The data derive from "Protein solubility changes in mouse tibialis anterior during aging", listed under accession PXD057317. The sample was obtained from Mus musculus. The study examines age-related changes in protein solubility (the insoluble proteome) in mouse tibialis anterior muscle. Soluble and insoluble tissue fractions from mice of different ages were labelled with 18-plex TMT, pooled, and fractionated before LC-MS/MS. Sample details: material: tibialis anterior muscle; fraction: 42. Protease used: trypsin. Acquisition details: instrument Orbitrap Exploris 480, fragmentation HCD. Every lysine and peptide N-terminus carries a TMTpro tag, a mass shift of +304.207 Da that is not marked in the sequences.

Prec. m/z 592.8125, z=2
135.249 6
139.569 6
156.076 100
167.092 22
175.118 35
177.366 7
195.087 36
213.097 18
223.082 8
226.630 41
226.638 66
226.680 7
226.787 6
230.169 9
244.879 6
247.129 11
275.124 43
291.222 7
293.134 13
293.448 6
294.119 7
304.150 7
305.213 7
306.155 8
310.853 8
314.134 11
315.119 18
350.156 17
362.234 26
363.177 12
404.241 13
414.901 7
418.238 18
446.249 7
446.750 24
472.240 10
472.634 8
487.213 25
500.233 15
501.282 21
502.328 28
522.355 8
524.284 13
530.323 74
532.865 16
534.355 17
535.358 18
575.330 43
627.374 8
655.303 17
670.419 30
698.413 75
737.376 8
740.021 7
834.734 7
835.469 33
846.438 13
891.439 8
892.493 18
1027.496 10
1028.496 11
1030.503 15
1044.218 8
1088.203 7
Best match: GPAPAHGHH
How sure: 0.99
Runners-up: -
Mods: only the fixed ones | Formula: C46[13C]7H78N16[15N]2O13 | Calculated mass: 1183.6171 Da | Error: -5.6 ppm | Backbone bonds with an ion: 7 of 8 | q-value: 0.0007 | Observed mass: 1183.610 Da | Order not shown by the fragments: P2-A3
Ions assigned: y1 156.076, y2-H2O 275.124, y2 293.134, whole tag 305.213, int. PAH 306.155, y3 350.156, b1 362.234, int. PAHG 363.177, b6(2+) 418.238, b7(2+) 446.750, y4 487.213, int. PAHGH 500.233, a3 502.328, b3 530.323, b4 627.374, y6 655.303, a5 670.419, b5 698.413, b6 835.469, b7 892.493